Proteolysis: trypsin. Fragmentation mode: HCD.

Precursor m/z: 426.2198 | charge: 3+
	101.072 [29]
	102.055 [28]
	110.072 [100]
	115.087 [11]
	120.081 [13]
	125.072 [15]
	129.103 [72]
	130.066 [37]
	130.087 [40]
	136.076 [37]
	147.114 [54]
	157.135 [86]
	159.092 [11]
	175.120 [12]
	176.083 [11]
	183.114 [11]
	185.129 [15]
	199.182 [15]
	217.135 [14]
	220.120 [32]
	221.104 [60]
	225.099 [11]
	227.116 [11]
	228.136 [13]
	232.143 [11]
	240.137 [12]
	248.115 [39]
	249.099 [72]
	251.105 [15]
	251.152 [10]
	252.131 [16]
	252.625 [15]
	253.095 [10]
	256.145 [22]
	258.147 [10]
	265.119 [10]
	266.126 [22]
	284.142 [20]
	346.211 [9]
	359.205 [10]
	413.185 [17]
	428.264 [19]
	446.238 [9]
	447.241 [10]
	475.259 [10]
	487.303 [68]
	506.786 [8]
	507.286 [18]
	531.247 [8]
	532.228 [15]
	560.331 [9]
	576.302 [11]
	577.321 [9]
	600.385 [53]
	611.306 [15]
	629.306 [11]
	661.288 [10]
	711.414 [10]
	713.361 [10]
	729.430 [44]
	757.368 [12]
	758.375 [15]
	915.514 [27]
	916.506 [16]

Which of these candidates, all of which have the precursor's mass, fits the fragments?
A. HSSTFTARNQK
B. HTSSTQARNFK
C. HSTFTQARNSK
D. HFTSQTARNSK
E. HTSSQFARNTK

A fits best. Tally of matched b and y ions: 4 for A, 2 for B, 2 for C, 2 for D and 2 for E.

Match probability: 0.99
Labelled peaks:
m/z 101.072: immonium Q
m/z 110.072: immonium H
m/z 120.081: immonium F
m/z 129.103: y1-H2O
m/z 130.087: y1-NH3
m/z 147.114: y1
m/z 225.099: b2
m/z 258.147: y2-NH3
m/z 359.205: y6++
m/z 413.185: b4
Looks chimeric with: QHPWELSRPK (3+), giving b2 266.126, y4 487.303, y5 600.385, y6 729.430, y7 915.514